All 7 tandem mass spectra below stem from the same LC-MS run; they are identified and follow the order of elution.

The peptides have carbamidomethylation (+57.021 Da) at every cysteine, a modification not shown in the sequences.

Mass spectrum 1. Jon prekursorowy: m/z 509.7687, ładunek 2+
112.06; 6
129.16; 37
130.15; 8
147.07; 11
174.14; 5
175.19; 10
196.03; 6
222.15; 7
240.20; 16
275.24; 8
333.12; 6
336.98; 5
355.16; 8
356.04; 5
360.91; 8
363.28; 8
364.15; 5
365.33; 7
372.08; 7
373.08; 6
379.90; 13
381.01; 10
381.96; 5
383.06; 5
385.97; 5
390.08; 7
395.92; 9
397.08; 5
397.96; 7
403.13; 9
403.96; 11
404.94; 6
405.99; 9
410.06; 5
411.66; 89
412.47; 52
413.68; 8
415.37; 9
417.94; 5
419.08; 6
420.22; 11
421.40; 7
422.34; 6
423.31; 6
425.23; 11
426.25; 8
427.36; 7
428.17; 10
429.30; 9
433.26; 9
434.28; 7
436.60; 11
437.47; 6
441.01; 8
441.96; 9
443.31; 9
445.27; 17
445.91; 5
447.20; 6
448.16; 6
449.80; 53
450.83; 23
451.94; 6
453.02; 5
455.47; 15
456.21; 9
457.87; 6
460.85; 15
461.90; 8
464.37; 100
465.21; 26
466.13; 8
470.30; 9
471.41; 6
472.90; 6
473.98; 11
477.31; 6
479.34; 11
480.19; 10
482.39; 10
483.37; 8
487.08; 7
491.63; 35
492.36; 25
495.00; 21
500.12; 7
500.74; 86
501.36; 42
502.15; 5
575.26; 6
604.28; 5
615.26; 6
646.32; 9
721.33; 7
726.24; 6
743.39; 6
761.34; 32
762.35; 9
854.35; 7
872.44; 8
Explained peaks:
  147.07 y1 +K
  275.24 y2 +K
  575.26 y4 +YH
  646.32 y5 +A
  761.34 y6 +D
  445.27 y7²⁺ +K
  129.16 y1-H2O
  743.39 y6-H2O
  240.20 b2-H2O
  355.16 b3-H2O
  726.24 b6-H2O
  854.35 b7-H2O
  500.74 p-H2O²⁺
  762.35 y6 isotope
Putative peptide: EKDAYHKK
Confidence: very high, 99%
Alternatives: none found

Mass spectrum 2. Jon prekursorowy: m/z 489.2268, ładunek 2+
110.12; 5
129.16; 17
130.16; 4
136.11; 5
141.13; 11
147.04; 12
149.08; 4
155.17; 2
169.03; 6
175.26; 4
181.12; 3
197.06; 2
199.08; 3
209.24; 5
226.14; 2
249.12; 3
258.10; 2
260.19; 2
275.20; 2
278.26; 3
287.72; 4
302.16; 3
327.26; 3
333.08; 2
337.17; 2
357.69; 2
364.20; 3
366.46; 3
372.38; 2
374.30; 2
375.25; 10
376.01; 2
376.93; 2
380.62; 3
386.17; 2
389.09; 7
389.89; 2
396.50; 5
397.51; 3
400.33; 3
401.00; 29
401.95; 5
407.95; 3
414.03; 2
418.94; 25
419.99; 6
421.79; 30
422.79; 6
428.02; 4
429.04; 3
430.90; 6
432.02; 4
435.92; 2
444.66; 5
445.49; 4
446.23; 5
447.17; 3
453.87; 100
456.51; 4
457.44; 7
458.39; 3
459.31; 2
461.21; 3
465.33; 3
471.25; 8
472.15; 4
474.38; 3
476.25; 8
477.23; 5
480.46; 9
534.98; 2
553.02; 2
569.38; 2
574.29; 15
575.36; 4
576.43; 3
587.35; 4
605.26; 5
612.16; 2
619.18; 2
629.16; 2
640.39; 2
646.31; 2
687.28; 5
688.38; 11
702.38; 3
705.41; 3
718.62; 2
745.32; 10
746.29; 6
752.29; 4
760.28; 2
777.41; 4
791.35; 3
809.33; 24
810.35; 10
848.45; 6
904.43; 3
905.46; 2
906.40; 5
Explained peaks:
  147.04 y1 +K
  278.26 y2 +M
  476.25 y4 +PT
  605.26 y5 +E
  752.29 y6 +M[Oxidation]
  809.33 y7 +G
  906.40 y8 +P
  453.87 y8²⁺
  169.03 b2 +AP
  226.14 b3 +G
  129.16 y1-H2O
  791.35 y7-H2O
  141.13 a2
  480.46 p-H2O²⁺
  810.35 y7 isotope
Putative peptide: APGM[Oxidation]EPTMK
Confidence: very high, 99%
Alternatives: none found

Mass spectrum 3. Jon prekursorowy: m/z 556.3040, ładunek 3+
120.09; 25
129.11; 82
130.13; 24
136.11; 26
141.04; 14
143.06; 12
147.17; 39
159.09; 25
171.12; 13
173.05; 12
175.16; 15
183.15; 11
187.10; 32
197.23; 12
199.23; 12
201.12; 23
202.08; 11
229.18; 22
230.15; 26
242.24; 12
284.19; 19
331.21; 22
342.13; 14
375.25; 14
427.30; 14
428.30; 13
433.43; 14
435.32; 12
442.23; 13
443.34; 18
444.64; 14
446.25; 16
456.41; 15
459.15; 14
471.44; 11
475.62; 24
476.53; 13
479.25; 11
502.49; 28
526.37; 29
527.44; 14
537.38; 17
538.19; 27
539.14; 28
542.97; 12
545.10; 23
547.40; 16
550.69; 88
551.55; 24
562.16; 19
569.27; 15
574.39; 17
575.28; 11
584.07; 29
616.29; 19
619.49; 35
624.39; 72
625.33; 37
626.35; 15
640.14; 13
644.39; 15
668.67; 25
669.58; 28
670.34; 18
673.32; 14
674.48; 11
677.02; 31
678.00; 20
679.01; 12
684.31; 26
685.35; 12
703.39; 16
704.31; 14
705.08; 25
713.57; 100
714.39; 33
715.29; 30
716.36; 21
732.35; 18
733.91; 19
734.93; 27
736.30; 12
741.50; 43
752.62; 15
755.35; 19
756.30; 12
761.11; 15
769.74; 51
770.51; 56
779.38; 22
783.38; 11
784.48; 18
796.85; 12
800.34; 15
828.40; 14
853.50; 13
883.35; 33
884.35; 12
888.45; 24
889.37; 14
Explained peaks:
  147.17 y1 +K
  331.21 y3 +LA
  446.25 y4 +D
  574.39 y5 +K
  673.32 y6 +V
  888.45 y8 +SQ
  526.37 y9²⁺ +Y
  713.57 y13²⁺
  769.74 y14²⁺ +L
  242.24 b2 +KL
  616.29 b6
  779.38 b7 +Y
  547.40 b10²⁺ +SQV
  129.11 y1-H2O
  761.11 b14²⁺ or y14-H2O²⁺
  550.69 p-H2O³⁺
  136.11 imm(Y)
  889.37 y8 isotope
Putative peptide: KLSSEAYSQVKDLAK
Confidence: very high, 99%
Alternatives: none found

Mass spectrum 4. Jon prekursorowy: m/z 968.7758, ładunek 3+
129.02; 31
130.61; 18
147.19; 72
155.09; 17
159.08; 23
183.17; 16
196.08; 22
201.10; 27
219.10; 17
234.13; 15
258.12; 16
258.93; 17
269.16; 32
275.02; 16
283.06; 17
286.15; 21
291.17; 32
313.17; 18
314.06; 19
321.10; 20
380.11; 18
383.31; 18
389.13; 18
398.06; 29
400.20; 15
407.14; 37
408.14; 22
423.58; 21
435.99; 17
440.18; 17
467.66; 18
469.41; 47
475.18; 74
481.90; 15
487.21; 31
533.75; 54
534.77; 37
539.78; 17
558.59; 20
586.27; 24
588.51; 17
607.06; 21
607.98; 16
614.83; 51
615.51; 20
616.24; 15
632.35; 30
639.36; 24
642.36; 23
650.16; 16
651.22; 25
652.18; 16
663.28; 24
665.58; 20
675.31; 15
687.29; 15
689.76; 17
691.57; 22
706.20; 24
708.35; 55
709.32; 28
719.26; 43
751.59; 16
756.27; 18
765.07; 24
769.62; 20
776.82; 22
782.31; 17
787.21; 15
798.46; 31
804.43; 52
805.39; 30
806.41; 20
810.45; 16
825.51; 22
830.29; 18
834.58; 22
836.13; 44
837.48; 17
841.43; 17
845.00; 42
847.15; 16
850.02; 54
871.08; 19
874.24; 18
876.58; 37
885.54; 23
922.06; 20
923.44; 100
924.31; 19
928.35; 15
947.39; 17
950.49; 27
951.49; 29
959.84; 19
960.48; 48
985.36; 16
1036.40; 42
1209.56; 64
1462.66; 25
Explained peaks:
  651.22 y6
  708.35 y7 +G
  923.44 y9 +SQ
  1036.40 y10 +L
  1209.56 y24²⁺
  129.02 b2 +GA
  487.21 b6
  533.75 b12²⁺
  885.54 b19²⁺
  876.58 b19-H2O²⁺
  269.16 y5²⁺ or b4-H2O
  850.02 b18²⁺ or y25³⁺
  709.32 y7 isotope
  924.31 y9 isotope
Putative peptide: GAASAEPGSSNHNSM[Oxidation]GNLAVLSQGNTSSSR
Confidence: high, 90%
Alternatives: none found

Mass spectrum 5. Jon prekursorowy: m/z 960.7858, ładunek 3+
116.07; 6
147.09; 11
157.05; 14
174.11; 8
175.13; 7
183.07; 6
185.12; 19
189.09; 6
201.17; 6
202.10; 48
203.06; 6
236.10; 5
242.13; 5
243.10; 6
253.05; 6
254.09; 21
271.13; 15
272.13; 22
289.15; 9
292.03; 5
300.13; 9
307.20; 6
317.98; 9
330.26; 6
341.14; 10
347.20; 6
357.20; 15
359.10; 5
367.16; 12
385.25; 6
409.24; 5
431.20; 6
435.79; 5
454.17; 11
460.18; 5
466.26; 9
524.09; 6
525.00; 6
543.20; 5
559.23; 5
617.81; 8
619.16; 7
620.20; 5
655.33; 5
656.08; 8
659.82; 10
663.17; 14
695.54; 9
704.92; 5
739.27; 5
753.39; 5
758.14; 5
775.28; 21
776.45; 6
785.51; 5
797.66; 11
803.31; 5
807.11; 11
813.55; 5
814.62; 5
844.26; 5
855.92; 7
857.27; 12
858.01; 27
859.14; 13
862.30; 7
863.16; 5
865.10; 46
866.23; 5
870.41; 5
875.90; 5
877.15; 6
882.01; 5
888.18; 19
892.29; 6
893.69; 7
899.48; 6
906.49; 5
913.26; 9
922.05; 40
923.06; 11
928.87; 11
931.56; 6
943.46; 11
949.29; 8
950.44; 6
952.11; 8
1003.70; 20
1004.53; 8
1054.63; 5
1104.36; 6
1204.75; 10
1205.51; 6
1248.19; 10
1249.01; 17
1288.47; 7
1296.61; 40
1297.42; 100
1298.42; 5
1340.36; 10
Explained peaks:
  347.20 y3 +TAR
  775.28 y7
  931.56 y8 +R
  466.26 y8²⁺
  663.17 y11²⁺ +TYE
  807.11 y13²⁺ +CQ
  922.05 y15²⁺ +ET
  1003.70 y16²⁺ +Y
  1204.75 y20²⁺
  1248.19 y21²⁺ +S
  1296.61 y22²⁺ +P
  865.10 y22³⁺
  1340.36 y23²⁺ +S
  202.10 b2 +NS
  289.15 b3 +S
  157.05 y1-H2O
  185.12 b2-NH3
  271.13 b3-H2O
  272.13 b3-NH3
  543.20 b6-NH3
  655.33 b7-H2O
  857.27 y14²⁺ or b9-H2O
  776.45 y7 isotope
Putative peptide: NSSPSSITTYETCQTYERPIAFTAR
Confidence: very high, 99%
Alternatives: none found

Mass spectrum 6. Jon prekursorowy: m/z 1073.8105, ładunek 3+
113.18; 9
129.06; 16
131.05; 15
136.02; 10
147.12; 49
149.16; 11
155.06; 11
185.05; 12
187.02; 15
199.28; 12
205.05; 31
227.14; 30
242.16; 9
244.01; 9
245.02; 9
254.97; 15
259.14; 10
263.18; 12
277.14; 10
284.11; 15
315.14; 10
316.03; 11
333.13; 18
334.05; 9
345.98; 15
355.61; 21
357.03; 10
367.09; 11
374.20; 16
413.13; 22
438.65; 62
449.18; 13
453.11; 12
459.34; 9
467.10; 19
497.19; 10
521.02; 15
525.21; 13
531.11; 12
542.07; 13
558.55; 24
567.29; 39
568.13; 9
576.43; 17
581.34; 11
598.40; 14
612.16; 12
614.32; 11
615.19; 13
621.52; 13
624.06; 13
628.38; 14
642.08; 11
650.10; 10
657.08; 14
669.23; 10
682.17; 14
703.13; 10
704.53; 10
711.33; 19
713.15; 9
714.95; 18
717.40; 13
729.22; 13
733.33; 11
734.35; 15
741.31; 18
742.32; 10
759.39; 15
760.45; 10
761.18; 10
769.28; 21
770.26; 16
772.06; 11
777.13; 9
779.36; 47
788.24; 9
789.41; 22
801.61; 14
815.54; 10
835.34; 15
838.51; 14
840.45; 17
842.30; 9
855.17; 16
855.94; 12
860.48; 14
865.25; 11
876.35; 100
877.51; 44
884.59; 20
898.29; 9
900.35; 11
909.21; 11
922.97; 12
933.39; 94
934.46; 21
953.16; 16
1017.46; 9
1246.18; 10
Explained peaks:
  333.13 y3 +SAR
  567.29 y5 +SF
  779.36 y7 +PD
  876.35 y8 +P
  438.65 y8²⁺
  933.39 y9 +G
  227.14 b2 +IL
  581.34 b6
  922.97 b16²⁺
  315.14 y3-H2O
  568.13 y5 isotope
  877.51 y8 isotope
  934.46 y9 isotope
Putative peptide: ILAPGEEENLEFEEDEEGGAGAGPPDSFSAR
Confidence: high, 90%
Alternatives: none found

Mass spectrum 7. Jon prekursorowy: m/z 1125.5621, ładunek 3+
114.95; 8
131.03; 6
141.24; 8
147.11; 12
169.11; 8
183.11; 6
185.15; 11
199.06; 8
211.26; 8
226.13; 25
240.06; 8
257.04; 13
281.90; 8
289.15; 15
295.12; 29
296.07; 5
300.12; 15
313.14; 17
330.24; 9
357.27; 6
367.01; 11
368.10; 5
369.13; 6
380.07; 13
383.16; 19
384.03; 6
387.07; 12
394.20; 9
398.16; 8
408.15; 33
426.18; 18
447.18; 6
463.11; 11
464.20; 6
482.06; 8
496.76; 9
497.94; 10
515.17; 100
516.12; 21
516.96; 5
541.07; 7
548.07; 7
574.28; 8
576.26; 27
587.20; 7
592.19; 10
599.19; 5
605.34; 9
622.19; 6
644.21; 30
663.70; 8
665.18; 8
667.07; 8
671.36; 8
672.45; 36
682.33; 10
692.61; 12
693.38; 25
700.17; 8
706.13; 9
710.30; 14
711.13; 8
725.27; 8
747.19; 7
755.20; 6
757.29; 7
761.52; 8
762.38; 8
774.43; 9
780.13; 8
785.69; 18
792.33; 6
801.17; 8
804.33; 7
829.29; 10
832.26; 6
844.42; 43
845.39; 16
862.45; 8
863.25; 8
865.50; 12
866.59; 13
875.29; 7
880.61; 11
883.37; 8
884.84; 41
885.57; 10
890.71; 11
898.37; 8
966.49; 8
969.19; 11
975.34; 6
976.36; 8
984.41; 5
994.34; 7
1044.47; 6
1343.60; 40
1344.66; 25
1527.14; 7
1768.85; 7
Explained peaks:
  289.15 y2 +NR
  515.17 y4 +PE
  644.21 y5 +E
  757.29 y6 +L
  844.42 y7 +S
  1044.47 y9 +SL
  1343.60 y12 +PSD
  672.45 y12²⁺
  1768.85 y16
  884.84 y16²⁺
  969.19 y18²⁺ +PA
  257.04 b2 +QQ
  710.30 b7
  898.37 b9 +ST
  240.06 b2-NH3
  622.19 b6-NH3
  693.38 b7-NH3
  682.33 a7
  516.12 y4 isotope
  711.13 b7 isotope
  845.39 y7 isotope
  1344.66 y12 isotope
Putative peptide: QQPIGDASTLQTPTPAPQSIPSDSLSLEPENR
Confidence: high, 90%
Alternatives: none found

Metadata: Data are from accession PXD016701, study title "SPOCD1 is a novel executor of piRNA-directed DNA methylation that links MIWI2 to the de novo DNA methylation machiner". The sample material stems from Mus musculus. Recorded for this sample: material: foetal testis; time: embryonic day 16.5; genotype: wild type; treatment: benzonase; extract: anti-HA immunoprecipitation. enzyme=trypsin. Fragment spectra were generated by HCD and measured on Orbitrap Fusion Lumos. MS2 resolution: low (0.5 m/z tolerance).